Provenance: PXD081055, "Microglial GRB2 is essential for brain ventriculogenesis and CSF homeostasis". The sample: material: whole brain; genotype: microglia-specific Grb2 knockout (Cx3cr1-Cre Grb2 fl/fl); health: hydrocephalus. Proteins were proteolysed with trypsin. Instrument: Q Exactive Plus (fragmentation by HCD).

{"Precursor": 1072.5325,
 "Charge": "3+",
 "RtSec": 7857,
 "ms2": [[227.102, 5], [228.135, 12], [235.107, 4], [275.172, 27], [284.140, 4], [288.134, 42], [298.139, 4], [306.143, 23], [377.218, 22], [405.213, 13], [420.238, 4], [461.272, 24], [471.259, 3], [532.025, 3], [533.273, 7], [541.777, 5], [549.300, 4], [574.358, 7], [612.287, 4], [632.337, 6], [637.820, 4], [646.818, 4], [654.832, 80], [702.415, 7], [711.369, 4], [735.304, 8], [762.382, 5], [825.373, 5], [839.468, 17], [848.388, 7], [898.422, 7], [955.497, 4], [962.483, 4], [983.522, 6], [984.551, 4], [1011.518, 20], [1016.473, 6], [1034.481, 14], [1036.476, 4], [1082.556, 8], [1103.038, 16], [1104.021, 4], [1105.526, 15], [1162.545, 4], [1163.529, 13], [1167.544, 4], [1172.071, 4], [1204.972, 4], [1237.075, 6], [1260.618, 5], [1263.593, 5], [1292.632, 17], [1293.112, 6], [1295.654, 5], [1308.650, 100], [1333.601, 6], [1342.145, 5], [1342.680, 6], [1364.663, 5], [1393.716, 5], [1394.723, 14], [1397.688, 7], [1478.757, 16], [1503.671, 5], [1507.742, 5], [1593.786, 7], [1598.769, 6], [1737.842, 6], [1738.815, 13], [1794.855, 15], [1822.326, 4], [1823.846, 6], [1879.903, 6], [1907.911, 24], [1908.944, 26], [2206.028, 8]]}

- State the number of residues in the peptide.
  29 residues.

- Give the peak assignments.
  227.102 [internal-PE] | 228.135 [internal-VQ] | 235.107 [b2] | 275.172 [y3] | 284.140 [internal-PW] | 288.134 [b3-H2O] | 306.143 [b3] | 377.218 [a4] | 405.213 [b4] | 420.238 [y8²⁺] | 461.272 [y5] | 533.273 [b5] | 541.777 [y10²⁺] | 574.358 [y6] | 632.337 [b6] | 654.832 [y12²⁺] | 702.415 [y7] | 711.369 [y13²⁺] | 735.304 [internal-PENEHQ] | 839.468 [y8] | 983.522 [a9] | 1011.518 [b9] | 1082.556 [y10] | 1103.038 [y20²⁺] | 1162.545 [y21-H2O²⁺] | 1292.632 [y23²⁺] | 1308.650 [y12] | 1342.145 [y24²⁺] | 1393.716 [b12] | 1397.688 [y25-NH3²⁺] | 1478.757 [y14] | 1507.742 [b13] | 1593.786 [y15] | 1737.842 [b15] | 1794.855 [b16] | 1907.911 [b17]

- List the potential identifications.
  FSAVQVLEHPWVNDDGLPENEHQLSVAGK, probability 99%

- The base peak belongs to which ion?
  Identity of m/z 1308.650: y12 - the last 12 residues (PENEHQLSVAGK), charge 1+.

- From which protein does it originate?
  Serine/threonine-protein kinase DCLK1 (Dclk1, Q9JLM8), residues 652 to 680.

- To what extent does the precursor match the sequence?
  Taking 1072.5301 as the calculated m/z, the error equals +2.3 ppm.